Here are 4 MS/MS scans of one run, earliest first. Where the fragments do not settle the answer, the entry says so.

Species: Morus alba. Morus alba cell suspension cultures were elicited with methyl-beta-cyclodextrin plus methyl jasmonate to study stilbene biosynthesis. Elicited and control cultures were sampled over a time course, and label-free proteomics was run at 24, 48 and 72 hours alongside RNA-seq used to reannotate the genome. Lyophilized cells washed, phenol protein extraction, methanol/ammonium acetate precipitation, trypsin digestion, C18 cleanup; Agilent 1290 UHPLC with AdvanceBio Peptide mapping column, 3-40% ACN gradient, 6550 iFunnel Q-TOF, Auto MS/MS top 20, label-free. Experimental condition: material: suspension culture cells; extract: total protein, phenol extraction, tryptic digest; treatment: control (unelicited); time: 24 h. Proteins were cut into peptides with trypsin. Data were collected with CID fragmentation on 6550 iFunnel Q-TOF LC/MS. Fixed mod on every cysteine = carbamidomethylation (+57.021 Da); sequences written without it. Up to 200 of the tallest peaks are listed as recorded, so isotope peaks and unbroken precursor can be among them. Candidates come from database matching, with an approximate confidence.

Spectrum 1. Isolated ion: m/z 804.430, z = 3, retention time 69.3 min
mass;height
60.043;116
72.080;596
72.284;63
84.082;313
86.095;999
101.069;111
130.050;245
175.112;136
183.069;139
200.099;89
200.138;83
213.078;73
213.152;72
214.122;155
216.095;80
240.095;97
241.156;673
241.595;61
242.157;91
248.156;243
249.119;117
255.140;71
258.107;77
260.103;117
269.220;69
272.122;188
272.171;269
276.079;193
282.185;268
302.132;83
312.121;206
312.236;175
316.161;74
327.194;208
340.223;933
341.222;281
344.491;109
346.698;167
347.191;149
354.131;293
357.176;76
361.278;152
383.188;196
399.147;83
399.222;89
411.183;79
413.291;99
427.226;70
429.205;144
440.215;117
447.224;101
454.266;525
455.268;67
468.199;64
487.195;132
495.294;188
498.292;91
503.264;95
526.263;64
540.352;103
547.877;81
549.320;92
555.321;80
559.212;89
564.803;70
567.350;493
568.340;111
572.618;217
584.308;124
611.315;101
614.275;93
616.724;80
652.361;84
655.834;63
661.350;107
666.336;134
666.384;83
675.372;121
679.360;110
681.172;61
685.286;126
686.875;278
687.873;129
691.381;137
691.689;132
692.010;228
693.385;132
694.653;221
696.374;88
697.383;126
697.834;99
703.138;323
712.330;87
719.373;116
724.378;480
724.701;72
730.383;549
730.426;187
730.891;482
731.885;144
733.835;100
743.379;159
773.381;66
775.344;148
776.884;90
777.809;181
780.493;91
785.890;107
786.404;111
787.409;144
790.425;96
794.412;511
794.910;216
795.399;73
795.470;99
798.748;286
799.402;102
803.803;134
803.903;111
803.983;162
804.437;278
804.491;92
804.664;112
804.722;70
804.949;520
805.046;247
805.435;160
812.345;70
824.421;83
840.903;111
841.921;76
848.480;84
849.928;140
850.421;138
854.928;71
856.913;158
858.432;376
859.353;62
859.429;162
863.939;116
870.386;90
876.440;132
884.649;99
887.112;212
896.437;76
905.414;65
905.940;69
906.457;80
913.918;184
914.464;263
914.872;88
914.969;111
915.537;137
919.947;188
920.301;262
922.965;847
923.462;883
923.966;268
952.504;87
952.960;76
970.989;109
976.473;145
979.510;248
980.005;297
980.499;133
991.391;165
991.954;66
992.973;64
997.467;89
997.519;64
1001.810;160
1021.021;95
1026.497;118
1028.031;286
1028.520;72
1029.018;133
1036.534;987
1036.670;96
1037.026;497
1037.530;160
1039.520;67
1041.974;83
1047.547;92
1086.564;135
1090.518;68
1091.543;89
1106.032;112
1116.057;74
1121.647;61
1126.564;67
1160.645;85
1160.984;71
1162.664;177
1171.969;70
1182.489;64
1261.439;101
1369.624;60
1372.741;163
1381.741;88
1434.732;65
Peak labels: 248.156 [y2] | 555.321 [y5] | 346.698 [y6++] | 848.480 [y8] | 1160.645 [y11] | 1372.741 [y13] | 686.875 [y13++] | 730.383 [y14++] | 794.412 [y15++] | 858.432 [y16++] | 922.965 [y17++] | 979.510 [y18++] | 1036.534 [y19++] | 724.378 [y20+++] | 241.156 [b2] | 340.223 [b3] | 454.266 [b4] | 567.350 [b5] | 952.504 [b8] | 785.890 [y15-NH3++] | 849.928 [y16-NH3++] | 914.464 [y17-NH3++] | 970.989 [y18-NH3++] | 1028.031 [y19-NH3++] | 679.360 [b6-NH3] | 798.748 [precursor-NH3+++] | 258.107 [internal-EQ] | 357.176 [internal-NIE] | 60.043 [immonium S] | 72.080 [immonium V] | 84.082 [immonium K-NH3] | 86.095 [immonium L/I] | 242.157 [b2 isotope] | 455.268 [b4 isotope] | 730.891 [y14++ isotope] | 794.910 [y15++ isotope] | 914.969 [y17-NH3++ isotope] | 923.462 [y17++ isotope] | 923.966 [y17++ 2nd isotope] | 980.005 [y18++ isotope] | 980.499 [y18++ 2nd isotope] | 1037.026 [y19++ isotope] | 1037.530 [y19++ 2nd isotope]
Likeliest peptide: [+27.9949]-VLVNIEQQSPDIAQGVHGHLTK (confidence 40%)

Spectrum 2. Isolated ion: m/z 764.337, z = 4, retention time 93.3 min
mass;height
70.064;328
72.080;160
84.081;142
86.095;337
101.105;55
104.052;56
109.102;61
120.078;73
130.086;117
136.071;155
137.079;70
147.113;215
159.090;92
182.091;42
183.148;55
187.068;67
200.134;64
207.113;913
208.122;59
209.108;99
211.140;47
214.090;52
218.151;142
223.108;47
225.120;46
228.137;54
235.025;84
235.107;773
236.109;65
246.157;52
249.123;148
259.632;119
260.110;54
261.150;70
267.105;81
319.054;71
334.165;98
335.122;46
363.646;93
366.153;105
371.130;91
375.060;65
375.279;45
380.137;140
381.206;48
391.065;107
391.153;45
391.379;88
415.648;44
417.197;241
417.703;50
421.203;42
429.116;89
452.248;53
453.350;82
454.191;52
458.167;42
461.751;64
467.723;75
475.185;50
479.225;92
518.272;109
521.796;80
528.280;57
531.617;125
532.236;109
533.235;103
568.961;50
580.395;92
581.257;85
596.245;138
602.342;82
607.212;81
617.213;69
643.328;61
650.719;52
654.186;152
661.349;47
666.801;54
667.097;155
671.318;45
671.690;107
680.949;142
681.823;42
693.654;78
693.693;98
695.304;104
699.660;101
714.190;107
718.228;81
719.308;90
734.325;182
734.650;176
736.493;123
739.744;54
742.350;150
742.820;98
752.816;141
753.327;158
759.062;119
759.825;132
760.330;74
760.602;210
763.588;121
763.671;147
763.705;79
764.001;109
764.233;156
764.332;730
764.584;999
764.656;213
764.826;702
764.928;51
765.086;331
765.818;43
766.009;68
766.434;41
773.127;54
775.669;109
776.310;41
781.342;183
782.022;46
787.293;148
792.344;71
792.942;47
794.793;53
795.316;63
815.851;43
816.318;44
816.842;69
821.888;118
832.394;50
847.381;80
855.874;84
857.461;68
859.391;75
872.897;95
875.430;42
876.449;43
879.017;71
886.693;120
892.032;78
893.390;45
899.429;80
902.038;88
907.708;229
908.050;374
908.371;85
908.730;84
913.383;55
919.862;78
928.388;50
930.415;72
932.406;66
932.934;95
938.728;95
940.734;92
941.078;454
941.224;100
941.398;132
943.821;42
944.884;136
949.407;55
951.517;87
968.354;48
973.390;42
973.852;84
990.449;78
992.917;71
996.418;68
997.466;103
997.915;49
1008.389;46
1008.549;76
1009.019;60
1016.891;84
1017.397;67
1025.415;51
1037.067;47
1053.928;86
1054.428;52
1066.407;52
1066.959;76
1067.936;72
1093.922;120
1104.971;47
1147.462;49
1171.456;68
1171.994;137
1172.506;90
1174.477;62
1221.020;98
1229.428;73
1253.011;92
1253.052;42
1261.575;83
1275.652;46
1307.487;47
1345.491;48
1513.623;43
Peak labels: 147.113 [y1] | 218.151 [y2] | 381.206 [y3] | 518.272 [y4] | 417.197 [y6++] | 532.236 [y8++] | 596.245 [y9++] | 794.793 [y12++] | 973.390 [y15++] | 1016.891 [y16++] | 781.342 [y19+++] | 1253.011 [y20++] | 907.708 [y22+++] | 940.734 [y23+++] | 235.107 [b2] | 421.203 [b4] | 130.086 [y1-NH3] | 930.415 [y7-H2O] | 1174.477 [y9-NH3] | 1008.389 [y16-NH3++] | 695.304 [b6-H2O] | 792.344 [b7-H2O] | 207.113 [a2] | 759.825 [precursor-H2O++++] | 764.332 [precursor++++] | 429.116 [internal-FD[+37.9559]Q] | 70.064 [immonium P] | 72.080 [immonium V] | 84.081 [immonium K-NH3] | 86.095 [immonium L/I] | 120.078 [immonium F] | 159.090 [immonium W] | 236.109 [b2 isotope] | 417.703 [y6++ isotope] | 764.584 [precursor++++ isotope] | 908.050 [y22+++ isotope] | 1017.397 [y16++ isotope]
Likeliest peptide: SFVSEYPIVSIEDPFDQDDWEHYAK and a potassium ion in place of a proton (+37.956 Da), position not fixed by the fragments (confidence 40%)

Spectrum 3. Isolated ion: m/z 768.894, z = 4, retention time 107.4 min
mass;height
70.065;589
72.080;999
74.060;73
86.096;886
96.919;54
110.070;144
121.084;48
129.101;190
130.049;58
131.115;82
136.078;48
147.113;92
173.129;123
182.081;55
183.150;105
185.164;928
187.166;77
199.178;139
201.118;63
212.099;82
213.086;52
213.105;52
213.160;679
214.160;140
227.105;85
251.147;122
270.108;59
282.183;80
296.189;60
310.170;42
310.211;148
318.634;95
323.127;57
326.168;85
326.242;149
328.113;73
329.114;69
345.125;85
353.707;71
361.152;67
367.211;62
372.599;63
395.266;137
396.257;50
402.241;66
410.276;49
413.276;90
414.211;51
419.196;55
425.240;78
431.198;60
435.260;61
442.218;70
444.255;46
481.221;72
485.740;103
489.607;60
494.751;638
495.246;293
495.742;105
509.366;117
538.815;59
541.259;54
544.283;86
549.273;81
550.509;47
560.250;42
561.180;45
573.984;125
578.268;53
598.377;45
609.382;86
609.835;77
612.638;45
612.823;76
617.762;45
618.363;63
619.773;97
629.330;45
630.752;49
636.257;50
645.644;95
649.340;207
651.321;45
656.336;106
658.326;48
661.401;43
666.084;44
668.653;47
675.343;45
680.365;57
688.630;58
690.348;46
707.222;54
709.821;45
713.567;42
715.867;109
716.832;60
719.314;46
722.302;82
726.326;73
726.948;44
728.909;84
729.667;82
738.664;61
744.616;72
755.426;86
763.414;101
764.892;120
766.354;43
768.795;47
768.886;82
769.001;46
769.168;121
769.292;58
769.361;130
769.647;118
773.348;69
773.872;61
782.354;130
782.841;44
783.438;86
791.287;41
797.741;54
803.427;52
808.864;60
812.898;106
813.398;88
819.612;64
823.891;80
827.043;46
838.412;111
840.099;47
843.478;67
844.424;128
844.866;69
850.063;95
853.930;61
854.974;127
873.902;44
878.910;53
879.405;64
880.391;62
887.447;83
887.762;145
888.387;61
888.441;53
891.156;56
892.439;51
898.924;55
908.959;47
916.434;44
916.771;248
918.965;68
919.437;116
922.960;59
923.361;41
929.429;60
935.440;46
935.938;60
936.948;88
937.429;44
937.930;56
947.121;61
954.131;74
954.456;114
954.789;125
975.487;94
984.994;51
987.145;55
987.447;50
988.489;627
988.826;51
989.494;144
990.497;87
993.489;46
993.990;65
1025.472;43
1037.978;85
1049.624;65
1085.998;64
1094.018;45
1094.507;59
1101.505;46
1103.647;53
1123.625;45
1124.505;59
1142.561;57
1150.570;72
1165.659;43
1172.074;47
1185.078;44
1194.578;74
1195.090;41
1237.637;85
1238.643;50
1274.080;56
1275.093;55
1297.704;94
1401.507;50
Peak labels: 147.113 [y1] | 74.060 [y1++] | 310.170 [y2] | 578.268 [y4] | 988.489 [y8] | 494.751 [y8++] | 544.283 [y9++] | 1297.704 [y11] | 649.340 [y11++] | 823.891 [y14++] | 929.429 [y16++] | 1094.018 [y19++] | 1150.570 [y20++] | 1274.080 [y22++] | 916.434 [y24+++] | 954.131 [y25+++] | 213.160 [b2] | 326.242 [b3] | 413.276 [b4] | 129.101 [y1-H2O] | 485.740 [y8-H2O++] | 766.354 [y13-H2O++] | 1185.078 [y21-H2O++] | 395.266 [b4-H2O] | 185.164 [a2] | 768.886 [precursor++++] | 213.086 [internal-DP] | 310.211 [internal-PLV] | 326.168 [internal-DPL] | 361.152 [internal-SIC] | 425.240 [internal-DPLV] | 70.065 [immonium P] | 72.080 [immonium V] | 86.096 [immonium L/I] | 110.070 [immonium H] | 136.078 [immonium Y] | 989.494 [y8 isotope] | 990.497 [y8 2nd isotope]
Likeliest peptide: VLLSICSLLTDPNPDDPLVPEIAHMYK and a sodium ion in place of a proton (+21.982 Da), position not fixed by the fragments (confidence 40%)

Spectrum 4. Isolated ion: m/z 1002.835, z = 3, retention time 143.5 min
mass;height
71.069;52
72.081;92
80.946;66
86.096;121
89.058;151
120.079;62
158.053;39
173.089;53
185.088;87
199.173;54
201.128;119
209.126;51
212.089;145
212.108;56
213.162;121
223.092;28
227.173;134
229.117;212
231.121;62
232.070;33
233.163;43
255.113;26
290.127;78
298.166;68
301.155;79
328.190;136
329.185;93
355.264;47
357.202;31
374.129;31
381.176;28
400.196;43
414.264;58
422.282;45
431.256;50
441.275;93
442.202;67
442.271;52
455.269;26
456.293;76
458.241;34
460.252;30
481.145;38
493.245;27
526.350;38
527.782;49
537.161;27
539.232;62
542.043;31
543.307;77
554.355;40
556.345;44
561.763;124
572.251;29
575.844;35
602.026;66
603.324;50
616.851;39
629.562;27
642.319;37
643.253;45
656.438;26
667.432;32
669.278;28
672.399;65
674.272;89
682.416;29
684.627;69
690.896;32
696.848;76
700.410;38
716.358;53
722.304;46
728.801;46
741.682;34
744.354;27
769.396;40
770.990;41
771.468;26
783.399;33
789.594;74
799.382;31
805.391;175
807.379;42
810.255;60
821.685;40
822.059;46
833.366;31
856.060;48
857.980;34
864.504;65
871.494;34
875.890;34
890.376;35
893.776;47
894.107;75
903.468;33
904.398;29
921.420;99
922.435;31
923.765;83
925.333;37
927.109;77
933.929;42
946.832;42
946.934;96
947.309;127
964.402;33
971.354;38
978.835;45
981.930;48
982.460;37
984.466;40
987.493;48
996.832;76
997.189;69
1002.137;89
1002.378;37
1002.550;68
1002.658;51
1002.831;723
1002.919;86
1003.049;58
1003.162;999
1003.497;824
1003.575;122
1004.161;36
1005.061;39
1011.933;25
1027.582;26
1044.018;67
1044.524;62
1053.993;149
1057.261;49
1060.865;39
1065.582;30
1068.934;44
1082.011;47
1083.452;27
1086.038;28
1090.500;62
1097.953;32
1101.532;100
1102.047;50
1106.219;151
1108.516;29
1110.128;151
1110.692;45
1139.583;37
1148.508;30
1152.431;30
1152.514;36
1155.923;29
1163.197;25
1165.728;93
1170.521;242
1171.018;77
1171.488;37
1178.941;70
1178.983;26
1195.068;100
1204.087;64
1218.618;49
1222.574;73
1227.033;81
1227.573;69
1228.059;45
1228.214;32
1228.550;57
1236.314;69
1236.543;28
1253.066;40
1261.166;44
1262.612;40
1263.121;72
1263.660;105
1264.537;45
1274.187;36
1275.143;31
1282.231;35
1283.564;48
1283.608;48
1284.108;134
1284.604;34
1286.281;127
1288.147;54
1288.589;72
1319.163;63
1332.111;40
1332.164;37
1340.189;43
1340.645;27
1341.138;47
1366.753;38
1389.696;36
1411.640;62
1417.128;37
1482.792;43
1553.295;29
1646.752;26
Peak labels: none made
Likeliest peptide: none found